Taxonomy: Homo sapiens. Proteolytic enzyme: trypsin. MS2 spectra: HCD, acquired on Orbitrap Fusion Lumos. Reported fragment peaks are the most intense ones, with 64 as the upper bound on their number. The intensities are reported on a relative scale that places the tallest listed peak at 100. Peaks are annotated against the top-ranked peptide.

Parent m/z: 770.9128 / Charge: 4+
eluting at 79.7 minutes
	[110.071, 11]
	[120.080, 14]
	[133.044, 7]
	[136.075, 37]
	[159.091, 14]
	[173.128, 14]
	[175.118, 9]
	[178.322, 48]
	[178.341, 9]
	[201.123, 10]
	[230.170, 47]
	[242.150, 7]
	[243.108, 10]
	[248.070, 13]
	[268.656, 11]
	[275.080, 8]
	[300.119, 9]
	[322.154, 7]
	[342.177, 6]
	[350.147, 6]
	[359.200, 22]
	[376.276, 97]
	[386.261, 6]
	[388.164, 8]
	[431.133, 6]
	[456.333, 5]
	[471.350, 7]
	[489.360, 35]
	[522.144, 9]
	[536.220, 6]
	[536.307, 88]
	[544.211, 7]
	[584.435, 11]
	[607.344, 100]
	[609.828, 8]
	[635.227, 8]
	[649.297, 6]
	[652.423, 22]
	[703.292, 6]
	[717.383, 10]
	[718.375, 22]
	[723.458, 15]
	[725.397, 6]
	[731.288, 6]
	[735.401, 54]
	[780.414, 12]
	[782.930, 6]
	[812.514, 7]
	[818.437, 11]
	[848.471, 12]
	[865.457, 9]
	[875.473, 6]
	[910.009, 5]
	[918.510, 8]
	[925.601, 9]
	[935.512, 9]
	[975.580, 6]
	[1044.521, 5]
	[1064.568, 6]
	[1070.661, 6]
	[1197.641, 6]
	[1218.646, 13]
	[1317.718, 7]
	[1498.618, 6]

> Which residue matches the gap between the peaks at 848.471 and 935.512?
The separation is 87.041, consistent with serine (S) at residue mass 87.032.

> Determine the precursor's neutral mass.
3079.622 Da; that is (m/z − 1.00728) times 4.

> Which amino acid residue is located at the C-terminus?
Lysine (K).

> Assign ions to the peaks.
ion	m/z
imm C(cam)	133.044
int(VT-CO)	173.128
int(VT)	201.123
cleaved tag	230.170
int(QI)	242.150
int(NQ)	243.108
b2	248.070
y2++	268.656
int(C(cam)N)	275.080
int(VNQ)	342.177
y1	376.276
int(NC(cam)L)	388.164
int(LK(tmt))	471.350
b4	522.144
y2	536.307
int(LLK(tmt))	584.435
y3	607.344
b8++	609.828
b5	635.227
y4-NH3	718.375
b6-NH3	731.288
y4	735.401
b11++	780.414
y5	848.471
b13++	865.457
y6	935.512
y7	1064.568
b8	1218.646
b9	1317.718

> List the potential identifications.
1. SC(cam)NC(cam)LLLK(tmt)VNQIGSVTESLQAC(cam)K(tmt) 99%